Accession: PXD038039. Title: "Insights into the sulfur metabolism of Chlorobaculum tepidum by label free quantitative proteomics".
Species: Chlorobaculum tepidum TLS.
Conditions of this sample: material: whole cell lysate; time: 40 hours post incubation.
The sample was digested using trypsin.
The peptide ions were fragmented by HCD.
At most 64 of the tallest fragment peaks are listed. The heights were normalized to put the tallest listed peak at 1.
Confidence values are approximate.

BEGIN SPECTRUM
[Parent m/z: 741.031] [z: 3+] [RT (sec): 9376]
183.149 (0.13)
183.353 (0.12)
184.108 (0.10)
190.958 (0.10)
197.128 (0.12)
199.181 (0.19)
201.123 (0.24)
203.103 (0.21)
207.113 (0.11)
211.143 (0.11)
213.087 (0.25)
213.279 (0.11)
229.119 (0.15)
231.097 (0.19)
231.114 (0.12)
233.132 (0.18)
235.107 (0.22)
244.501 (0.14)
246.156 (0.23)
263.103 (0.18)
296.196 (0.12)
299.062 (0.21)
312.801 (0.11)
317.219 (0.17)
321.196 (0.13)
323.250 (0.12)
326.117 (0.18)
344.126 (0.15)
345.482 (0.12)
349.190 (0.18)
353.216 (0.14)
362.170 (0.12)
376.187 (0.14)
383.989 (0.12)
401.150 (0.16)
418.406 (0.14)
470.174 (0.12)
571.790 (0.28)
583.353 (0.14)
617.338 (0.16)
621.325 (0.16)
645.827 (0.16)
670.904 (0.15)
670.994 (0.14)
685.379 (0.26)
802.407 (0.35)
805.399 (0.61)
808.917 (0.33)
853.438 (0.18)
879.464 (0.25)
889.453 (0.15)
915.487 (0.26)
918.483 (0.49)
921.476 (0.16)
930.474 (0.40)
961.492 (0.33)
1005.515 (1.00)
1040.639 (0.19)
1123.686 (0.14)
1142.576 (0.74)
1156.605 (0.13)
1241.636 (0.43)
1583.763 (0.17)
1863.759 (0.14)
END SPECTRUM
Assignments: {"617.338": "y5", "805.399": "y7", "918.483": "y8", "1005.515": "y9", "1142.576": "y10", "571.790": "y10++", "1241.636": "y11", "621.325": "y11++", "808.917": "y14++", "930.474": "y17++", "231.097": "b2", "921.476": "y17-H2O++", "213.087": "b2-H2O", "344.126": "b3-H2O", "401.150": "b4-H2O", "203.103": "a2", "201.123": "SI internal", "235.107": "DF-CO internal", "263.103": "DF internal", "362.170": "VDF internal", "376.187": "DFI internal"}
Plausible peptides:
#1 ETMGSVDFIVHSIGMSQNIR (confidence 90%)
Chemical formula: C94H153N27O31S2
Theoretical neutral mass: 2220.0667 Da
Matched intensity: 49%
Bond coverage: 9 of 19
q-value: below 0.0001
Organism: Chlorobaculum tepidum
Residues whose order the peaks leave open: E1-T2, G4-V6, D7-I9, G14-M15, S16-R20